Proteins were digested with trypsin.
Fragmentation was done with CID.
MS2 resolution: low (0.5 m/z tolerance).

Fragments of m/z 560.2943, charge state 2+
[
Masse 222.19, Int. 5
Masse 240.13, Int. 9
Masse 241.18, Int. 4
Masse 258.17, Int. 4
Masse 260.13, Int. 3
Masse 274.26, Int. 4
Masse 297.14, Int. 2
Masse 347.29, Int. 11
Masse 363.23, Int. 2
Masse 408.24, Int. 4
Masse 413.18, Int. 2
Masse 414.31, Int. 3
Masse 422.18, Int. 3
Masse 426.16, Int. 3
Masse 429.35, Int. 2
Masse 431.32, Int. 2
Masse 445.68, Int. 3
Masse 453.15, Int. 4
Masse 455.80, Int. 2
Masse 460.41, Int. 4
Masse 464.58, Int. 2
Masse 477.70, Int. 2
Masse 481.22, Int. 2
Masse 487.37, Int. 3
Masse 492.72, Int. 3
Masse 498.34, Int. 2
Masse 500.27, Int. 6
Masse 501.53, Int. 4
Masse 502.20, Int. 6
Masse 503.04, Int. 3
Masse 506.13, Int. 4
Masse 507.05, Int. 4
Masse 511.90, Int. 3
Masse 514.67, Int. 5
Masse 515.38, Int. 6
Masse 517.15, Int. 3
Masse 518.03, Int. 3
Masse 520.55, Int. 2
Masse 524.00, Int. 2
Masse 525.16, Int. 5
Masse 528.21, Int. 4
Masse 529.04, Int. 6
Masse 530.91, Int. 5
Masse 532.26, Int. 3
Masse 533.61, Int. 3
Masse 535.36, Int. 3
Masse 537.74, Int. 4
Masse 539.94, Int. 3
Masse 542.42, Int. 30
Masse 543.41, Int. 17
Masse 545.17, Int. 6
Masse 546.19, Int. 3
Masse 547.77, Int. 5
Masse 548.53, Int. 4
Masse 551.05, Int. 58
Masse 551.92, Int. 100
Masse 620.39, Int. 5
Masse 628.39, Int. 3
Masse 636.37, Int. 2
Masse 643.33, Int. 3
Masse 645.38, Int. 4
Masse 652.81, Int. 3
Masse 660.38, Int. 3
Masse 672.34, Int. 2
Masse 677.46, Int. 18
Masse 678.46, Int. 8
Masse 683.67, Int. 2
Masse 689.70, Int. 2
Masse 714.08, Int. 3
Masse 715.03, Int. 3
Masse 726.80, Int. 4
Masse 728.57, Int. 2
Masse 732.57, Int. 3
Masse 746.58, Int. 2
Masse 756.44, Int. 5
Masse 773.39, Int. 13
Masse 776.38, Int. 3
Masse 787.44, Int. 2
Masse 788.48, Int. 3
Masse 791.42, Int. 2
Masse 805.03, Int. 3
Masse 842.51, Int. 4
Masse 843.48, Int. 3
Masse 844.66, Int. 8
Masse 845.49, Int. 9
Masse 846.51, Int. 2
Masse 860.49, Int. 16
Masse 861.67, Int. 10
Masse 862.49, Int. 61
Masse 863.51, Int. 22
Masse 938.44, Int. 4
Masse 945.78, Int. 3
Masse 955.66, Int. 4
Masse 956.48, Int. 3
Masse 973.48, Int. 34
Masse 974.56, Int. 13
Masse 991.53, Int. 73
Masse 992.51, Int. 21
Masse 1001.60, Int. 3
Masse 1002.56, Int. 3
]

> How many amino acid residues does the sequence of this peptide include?
Residue count: 10.

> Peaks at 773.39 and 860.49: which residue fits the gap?
The match is serine (S): gap 87.10, residue mass 87.03.

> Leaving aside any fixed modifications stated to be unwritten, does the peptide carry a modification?
Yes - carbamidomethylation on C6.

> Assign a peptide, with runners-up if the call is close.
KEGQGC(cam)ISLK (confidence 99%)

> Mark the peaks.
* 347.29 = y3
* 460.41 = y4
* 620.39 = y5
* 677.46 = y6
* 862.49 = y8
* 991.53 = y9
* 258.17 = b2
* 500.27 = b5
* 773.39 = b7
* 860.49 = b8
* 973.48 = b9
* 787.44 = y7-18
* 788.48 = y7-17
* 845.49 = y8-17
* 240.13 = b2-18
* 297.14 = b3-18
* 426.16 = b4-17
* 643.33 = b6-17
* 842.51 = b8-18
* 551.05 = prec-18^2
* 678.46 = y6+i
* 846.51 = y8-17+i
* 861.67 = b8+i
* 863.51 = y8+i
* 974.56 = b9+i
* 992.51 = y9+i

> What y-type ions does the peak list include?
y3, y4, y5, y6, y8 and y9.

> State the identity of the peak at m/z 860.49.
The ion at m/z 860.49 is b8, corresponding to the first 8 residues (KEGQGCIS), charge 1+.

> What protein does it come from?
Uncharacterized protein (NWMN_1528, A0A0H3K8V5), residues 20 to 29.